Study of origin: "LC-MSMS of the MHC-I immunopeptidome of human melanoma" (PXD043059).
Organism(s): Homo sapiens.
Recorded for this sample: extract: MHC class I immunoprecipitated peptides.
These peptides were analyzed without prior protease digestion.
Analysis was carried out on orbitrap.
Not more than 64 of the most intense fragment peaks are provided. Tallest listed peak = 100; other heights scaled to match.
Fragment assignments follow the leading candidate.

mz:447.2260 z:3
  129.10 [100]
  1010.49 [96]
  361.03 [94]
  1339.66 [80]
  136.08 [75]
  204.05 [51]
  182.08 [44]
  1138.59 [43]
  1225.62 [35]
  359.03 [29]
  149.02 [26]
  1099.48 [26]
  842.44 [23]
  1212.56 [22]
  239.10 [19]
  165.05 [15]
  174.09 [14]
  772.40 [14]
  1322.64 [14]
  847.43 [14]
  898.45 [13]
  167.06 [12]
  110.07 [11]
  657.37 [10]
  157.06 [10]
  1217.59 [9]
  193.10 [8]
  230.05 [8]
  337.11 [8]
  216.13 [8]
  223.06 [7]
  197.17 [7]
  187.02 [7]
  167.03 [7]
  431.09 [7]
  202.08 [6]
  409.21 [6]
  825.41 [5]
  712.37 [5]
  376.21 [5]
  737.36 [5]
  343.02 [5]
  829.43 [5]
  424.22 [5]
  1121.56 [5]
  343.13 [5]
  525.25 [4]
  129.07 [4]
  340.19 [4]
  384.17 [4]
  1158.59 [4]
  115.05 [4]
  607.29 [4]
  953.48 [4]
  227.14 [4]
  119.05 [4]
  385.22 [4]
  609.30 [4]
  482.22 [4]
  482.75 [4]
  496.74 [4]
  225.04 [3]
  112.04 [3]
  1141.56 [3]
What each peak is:
1010.49: y9
1339.66: parent
136.08: immonium Y
182.08: y1
1138.59: y10
1225.62: y11
239.10: y2
174.09: a2
202.08: b2
409.21: y11(3+)
376.21: y6(2+)
1121.56: y10-NH3
1158.59: b11
953.48: y8
385.22: internal DRI
482.22: y4
496.74: y9-H2O(2+)
1141.56: b11-NH3
Putative peptide: NSKGSDRIKDGY (0.99)
Formula: C55H90N18O21
Mass error: +2.5 ppm
Bond coverage: 8 of 11
Measured neutral mass: 1338.656 Da